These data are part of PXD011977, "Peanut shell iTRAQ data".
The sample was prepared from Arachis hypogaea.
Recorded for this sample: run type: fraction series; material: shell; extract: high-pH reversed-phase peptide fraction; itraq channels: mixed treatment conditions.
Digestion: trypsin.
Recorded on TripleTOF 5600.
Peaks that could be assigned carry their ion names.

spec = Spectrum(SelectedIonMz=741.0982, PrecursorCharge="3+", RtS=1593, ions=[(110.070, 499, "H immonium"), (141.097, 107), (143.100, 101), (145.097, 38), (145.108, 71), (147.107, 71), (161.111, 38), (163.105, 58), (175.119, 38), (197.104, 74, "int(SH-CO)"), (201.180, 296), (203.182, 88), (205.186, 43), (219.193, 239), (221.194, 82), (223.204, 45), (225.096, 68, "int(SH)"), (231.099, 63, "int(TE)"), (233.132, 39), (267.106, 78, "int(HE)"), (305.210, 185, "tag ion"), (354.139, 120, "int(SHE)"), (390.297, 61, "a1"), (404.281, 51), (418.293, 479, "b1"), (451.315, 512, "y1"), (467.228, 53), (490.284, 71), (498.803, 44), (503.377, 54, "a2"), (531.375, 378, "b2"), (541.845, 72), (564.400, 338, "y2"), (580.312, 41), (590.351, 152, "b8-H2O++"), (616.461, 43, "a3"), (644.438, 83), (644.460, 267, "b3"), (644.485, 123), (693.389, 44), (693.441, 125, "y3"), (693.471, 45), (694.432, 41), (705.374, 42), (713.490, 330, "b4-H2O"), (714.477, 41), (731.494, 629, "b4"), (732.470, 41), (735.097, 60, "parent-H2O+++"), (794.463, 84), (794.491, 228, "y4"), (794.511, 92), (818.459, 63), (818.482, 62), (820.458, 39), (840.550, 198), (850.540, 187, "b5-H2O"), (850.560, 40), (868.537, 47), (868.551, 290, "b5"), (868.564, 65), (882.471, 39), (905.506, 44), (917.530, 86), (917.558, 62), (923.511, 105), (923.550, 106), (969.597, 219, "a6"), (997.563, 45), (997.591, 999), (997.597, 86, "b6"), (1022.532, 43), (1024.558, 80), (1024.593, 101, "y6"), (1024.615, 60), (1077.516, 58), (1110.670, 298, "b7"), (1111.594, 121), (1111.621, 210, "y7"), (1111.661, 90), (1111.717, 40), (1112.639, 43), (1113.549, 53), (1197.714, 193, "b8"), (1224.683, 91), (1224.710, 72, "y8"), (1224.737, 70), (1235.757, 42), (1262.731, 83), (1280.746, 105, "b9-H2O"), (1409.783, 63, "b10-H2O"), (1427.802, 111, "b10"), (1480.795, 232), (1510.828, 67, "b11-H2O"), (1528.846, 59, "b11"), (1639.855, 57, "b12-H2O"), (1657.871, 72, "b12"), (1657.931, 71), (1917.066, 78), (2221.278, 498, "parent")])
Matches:
  (+304.21)-LLLSHEISTETELK(+304.21): 99%
Modified residues: an iTRAQ 8-plex tag on the N-terminus and an iTRAQ 8-plex tag on K14
Precursor error: -4.5 ppm
Share of listed intensity explained: 57%
Backbone bonds with an ion: 12 of 13
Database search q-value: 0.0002
Taxon: Arachis hypogaea
Measured neutral mass: 2220.273 Da
Order taken from the database: T9-E10